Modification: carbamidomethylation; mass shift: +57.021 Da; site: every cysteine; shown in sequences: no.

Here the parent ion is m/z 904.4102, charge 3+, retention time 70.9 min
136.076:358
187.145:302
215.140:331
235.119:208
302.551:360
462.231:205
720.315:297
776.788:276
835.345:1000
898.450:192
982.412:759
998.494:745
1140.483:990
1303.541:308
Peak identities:
462.23  y4
720.32  y6 +EE
835.35  y7 +D
982.41  y8 +F
1140.48  y10 +GT
1303.54  y11 +Y
215.14  b2 +TL
998.49  b9
187.15  a2
235.12  internal-PH
136.08  Y immonium
Shortlist:
1. TLDVPHAYTPPSEYGTFDEEGETR (0.90)
Monoisotopic mass: 2710.2035 Da | Precursor error: +2.0 ppm | Backbone bonds with an ion: 8 of 23 | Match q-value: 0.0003 | Protein: Sn1-specific diacylglycerol lipase alpha (KK1_011629, A0A151TEG9) | Protein positions: 425-448 | Observed mass: 2710.209 Da | Order taken from the database: T1-L2, D3-T9, P10-E13, G15-T16, G21-R24

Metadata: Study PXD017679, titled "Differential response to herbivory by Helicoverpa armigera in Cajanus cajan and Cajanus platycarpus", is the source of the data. The sample comes from Cajanus cajan. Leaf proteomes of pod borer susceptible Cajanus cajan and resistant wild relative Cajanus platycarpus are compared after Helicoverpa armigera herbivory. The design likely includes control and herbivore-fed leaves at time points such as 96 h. Protein cleavage by trypsin. Acquisition instrument: Q Exactive HF.